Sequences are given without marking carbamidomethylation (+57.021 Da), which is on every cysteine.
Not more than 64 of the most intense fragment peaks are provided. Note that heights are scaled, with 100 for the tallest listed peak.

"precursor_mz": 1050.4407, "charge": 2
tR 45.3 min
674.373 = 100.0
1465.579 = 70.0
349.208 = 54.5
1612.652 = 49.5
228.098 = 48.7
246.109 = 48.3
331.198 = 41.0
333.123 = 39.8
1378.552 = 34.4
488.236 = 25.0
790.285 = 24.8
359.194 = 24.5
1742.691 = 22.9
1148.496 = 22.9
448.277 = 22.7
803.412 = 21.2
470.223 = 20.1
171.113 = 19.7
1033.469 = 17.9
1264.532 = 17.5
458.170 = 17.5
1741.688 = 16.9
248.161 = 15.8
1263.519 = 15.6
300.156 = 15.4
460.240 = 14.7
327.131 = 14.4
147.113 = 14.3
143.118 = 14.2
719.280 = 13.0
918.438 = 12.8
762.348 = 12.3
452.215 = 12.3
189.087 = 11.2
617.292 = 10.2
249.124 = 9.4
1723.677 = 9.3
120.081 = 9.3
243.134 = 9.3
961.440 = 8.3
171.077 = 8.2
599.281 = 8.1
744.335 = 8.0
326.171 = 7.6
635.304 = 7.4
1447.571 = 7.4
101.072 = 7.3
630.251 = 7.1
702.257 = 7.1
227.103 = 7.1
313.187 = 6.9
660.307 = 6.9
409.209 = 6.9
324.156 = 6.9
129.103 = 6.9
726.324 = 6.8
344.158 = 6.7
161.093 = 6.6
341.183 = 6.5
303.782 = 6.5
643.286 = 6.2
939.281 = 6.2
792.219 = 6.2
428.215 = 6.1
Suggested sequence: STGLEFSDDDDDEPEVTTK [very high]
Formula: C86H130N20O41
Calculated monoisotopic mass: 2098.8702 Da
Precursor mass error: -1.6 ppm
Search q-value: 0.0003
Source protein: Major antigen-like (LOC116302485, A0A6P8ILG1)
Measured neutral mass: 2098.867 Da
Termini: one end was not made by the enzyme
Interpreted peaks:
674.373 → y6
1465.579 → y13
349.208 → y3
1612.652 → y14
228.098 → b3-H2O
246.109 → b3
331.198 → y3-H2O
1378.552 → y12
488.236 → b5
359.194 → b4
1742.691 → y15 13C
1148.496 → y10
448.277 → y4
803.412 → y7
470.223 → b5-H2O
171.113 → int. GL
1033.469 → y9
1264.532 → y11 13C
1741.688 → y15
248.161 → y2
1263.519 → y11
300.156 → int. GLE
460.240 → a5
147.113 → y1
143.118 → int. GL-CO
918.438 → y8
189.087 → b2
617.292 → b6-H2O
1723.677 → y15-H2O
120.081 → Imm-F
243.134 → int. LE
171.077 → b2-H2O
326.171 → int. PEV
635.304 → b6
1447.571 → y13-H2O
227.103 → int. EP
129.103 → y1-H2O
161.093 → a2
341.183 → b4-H2O

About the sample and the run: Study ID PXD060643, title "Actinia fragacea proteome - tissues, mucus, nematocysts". The sample is from Actinia fragacea. Recorded for this sample: extract: SDT buffer protein extract, trypsin digest. Digestion was done with trypsin. Spectra from Q Exactive HF, fragmentation method HCD.